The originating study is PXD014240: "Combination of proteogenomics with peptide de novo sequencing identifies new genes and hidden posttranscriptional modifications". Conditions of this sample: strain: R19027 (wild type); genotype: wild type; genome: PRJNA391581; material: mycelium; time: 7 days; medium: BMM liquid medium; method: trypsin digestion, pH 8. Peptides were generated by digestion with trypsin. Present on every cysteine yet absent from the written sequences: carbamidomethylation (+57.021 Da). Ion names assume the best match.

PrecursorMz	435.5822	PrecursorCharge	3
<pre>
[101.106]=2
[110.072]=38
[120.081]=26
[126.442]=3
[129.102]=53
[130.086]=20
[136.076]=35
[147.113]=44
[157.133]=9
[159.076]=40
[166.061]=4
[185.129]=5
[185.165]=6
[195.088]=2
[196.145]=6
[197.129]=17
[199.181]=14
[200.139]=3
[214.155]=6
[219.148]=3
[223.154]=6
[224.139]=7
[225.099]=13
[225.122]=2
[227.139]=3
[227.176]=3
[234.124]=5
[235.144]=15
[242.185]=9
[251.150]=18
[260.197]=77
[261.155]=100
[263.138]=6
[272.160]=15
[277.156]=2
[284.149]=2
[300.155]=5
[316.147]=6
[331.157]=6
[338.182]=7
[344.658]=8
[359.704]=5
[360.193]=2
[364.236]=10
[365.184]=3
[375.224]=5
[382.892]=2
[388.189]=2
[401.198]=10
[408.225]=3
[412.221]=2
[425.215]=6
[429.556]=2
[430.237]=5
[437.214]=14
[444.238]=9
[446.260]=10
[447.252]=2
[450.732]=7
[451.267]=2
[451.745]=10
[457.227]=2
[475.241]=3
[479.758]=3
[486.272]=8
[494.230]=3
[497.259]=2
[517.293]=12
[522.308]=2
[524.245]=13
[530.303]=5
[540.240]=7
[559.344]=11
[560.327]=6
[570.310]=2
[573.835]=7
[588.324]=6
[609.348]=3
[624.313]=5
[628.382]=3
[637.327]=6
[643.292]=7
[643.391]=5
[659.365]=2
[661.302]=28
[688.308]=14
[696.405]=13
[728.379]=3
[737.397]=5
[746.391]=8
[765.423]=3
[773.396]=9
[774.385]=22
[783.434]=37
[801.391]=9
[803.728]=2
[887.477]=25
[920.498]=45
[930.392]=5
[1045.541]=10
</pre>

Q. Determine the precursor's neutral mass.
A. 1303.725 Da, obtained as 3 × (m/z − 1.00728).

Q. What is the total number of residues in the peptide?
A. Its length is 12 residues.

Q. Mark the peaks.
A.
mz,ion
101.106,imm K
110.072,imm H
129.102,y1-H2O
130.086,y1-NH3
147.113,y1
159.076,b2
242.185,y2-H2O
260.197,y2
272.160,b3
300.155,internal LAD
338.182,internal LHS
364.236,internal LLH
375.224,y3
382.892,y10+++
437.214,internal HLAD
446.260,y4
451.267,internal LLHS
451.745,y8-H2O++
475.241,internal LHSH
517.293,y9++
522.308,b5
559.344,y5
573.835,y10++
609.348,y11++
696.405,y6
728.379,b7-H2O
746.391,b7
765.423,y7-H2O
783.434,y7
920.498,y8
1045.541,b10

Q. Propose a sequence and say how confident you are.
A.
1. SALLHSHLADLK: high, 99%
Probable co-eluting peptide: QLYVLGHEAM(+15.99)K, 3+, precursor 435.56. Ions: y3 365.184, y4 494.230, y6 688.308, y7 801.391